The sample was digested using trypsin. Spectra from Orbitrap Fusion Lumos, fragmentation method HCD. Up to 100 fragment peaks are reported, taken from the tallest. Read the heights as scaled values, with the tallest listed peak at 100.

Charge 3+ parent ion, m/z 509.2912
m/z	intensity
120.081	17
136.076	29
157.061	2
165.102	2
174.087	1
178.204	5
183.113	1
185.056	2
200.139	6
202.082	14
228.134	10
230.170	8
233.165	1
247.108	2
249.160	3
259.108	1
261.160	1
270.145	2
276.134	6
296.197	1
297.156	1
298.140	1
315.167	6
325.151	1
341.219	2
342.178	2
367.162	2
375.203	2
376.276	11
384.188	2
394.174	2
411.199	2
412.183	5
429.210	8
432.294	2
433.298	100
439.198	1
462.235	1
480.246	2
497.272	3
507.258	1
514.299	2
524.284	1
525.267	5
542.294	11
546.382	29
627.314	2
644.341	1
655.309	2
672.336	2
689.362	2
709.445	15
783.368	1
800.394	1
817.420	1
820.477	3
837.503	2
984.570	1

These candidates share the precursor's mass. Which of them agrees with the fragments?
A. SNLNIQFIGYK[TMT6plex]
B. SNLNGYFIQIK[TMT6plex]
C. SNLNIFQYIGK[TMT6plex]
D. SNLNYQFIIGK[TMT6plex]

Choose C, SNLNIFQYIGK[TMT6plex].

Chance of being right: 99%
Marked peaks: imm F = 120.081; imm Y = 136.076; a(2) = 174.087; b(2)-NH3 = 185.056; int NL-CO = 200.139; b(2) = 202.082; int NL = 228.134; tag ion = 230.170; int IF-CO = 233.165; int IF = 261.160; int FQ = 276.134; b(3)-H2O = 297.156; b(3)-NH3 = 298.140; b(3) = 315.167; int LNI = 341.219; int NLN = 342.178; int NIF = 375.203; y(1) = 376.276; b(4)-H2O = 411.199; b(4)-NH3 = 412.183; b(4) = 429.210; y(2) = 433.298; int FQY = 439.198; int QYIG = 462.235; a(5) = 514.299; b(5)-H2O = 524.284; b(5)-NH3 = 525.267; b(5) = 542.294; y(3) = 546.382; b(6)-NH3 = 672.336; b(6) = 689.362; y(4) = 709.445; b(7)-NH3 = 800.394; b(7) = 817.420; y(5)-NH3 = 820.477; y(5) = 837.503; y(6) = 984.570